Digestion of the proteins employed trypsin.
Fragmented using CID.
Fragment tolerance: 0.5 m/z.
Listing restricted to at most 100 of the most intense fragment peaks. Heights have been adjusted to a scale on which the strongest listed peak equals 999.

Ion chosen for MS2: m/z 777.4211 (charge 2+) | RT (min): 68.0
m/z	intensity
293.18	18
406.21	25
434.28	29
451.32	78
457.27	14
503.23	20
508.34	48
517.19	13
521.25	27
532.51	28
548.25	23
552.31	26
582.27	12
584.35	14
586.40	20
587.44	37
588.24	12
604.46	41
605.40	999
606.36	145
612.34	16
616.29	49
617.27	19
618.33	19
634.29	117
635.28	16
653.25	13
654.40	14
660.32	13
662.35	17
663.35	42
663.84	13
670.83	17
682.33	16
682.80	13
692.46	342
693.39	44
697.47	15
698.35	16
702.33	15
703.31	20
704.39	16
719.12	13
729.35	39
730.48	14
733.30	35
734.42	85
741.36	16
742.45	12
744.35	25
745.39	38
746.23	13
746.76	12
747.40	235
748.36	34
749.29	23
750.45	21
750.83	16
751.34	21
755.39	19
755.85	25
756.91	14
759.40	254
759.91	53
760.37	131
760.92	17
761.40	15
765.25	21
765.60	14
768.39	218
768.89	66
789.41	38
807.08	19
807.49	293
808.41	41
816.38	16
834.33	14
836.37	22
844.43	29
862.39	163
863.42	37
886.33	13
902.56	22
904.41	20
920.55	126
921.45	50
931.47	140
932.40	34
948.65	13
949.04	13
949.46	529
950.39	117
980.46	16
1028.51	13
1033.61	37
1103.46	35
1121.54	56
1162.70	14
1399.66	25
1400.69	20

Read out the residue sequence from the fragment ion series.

Precursor at m/z 777.4211 and 2+, hence neutral mass 1552.828 Da.

y series, C-terminal residue first, counted from water plus a proton (19.018):
y1 451.32: +432.30 = K(+304.21)
y2 508.34: +57.02 = G
y3 605.40: +97.06 = P
y4 692.46: +87.06 = S
y5 807.49: +115.03 = D
y6 920.55: +113.06 = L/I
y7 1033.61: +113.06 = L/I
Remainder from the last y ion to MH+: 520.22 = a gap, left open

b ladder, read from the N-terminal end, beginning with a proton (1.007):
b ion 521.25: +520.24 = a gap, left open
b ion 634.29: +113.04 = L/I
b ion 747.40: +113.11 = L/I
b ion 862.39: +114.99 = D
b ion 949.46: +87.07 = S
b ion 1103.46: +154.00 = perhaps G + P (order unknown)
MH+ - H2O - last b ion: 432.36 = K(+304.21)

So far the sequence reads [520.24 Da]LLDSPGK(+304.21), with masses in place of the unread parts. Any L could be I.

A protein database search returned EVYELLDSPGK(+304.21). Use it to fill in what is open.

EVYE weighs 520.217, for the gap of 520.24.
Calculated mass 1552.831 Da; observed 1552.828 Da.

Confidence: 0.99
Peak identities: y3 = 605.40, b8 = 949.46, y4 = 692.46, y5 = 807.49, b6 = 747.40, precursor-H2O++ = 768.39, b7 = 862.39, y3 isotope = 606.36, b8-H2O = 931.47, y6 = 920.55, b5 = 634.29, b8 isotope = 950.39, y1 = 451.32, b5-H2O = 616.29, y2 = 508.34, y4 isotope = 693.39, y9++ = 663.35, y5 isotope = 808.41, b6-H2O = 729.35, y5-H2O = 789.41, y3-H2O = 587.44, b7 isotope = 863.42, y7 = 1033.61, b10 = 1103.46, b6 isotope = 748.36, b8-H2O isotope = 932.40, y1-NH3 = 434.28, b7-H2O = 844.43, b4 = 521.25, y6-H2O = 902.56, b5-H2O isotope = 617.27, b5 isotope = 635.28, b6-H2O isotope = 730.48, y3-H2O isotope = 588.24